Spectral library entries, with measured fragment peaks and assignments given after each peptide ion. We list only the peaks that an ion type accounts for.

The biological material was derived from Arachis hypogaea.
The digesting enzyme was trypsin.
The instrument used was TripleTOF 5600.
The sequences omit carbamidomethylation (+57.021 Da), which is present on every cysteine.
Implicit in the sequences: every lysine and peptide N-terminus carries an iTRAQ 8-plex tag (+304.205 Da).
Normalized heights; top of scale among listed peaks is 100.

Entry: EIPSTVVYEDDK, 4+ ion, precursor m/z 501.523
(268.128 17) int PST-H2O
(286.139 12) int PST
(305.212 13) tag ion
(385.207 10) int PSTV
(406.259 8) a1
(408.144 5) int YED
(434.252 100) b1
(451.320 35) y1
(484.281 9) int PSTVV
(519.340 10) a2
(547.340 58) b2
(566.341 13) y2
(681.377 12) y3
(731.424 5) b4
(792.408 7) y4-H2O
(810.409 6) y4
(814.450 6) b5-H2O
(832.475 5) b5
(931.557 6) b6
(973.485 8) y5
(1072.568 5) y6
Confidence: near certain

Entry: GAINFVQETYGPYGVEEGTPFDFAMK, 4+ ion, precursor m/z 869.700
(136.073 46) imm. Y
(433.264 53) b2
(451.315 83) y1
(546.359 17) b3
(582.364 45) y2
(653.403 35) y3
(660.403 100) b4
(800.476 32) y4
(807.471 24) b5
(906.548 19) b6
(915.489 23) y5
(1062.581 16) y6
(1159.610 25) y7
(1163.618 24) b8
(1246.684 30) b9-H2O
(1317.704 20) y9
(1409.769 20) b10-H2O
(1484.788 29) b11
Confidence: near certain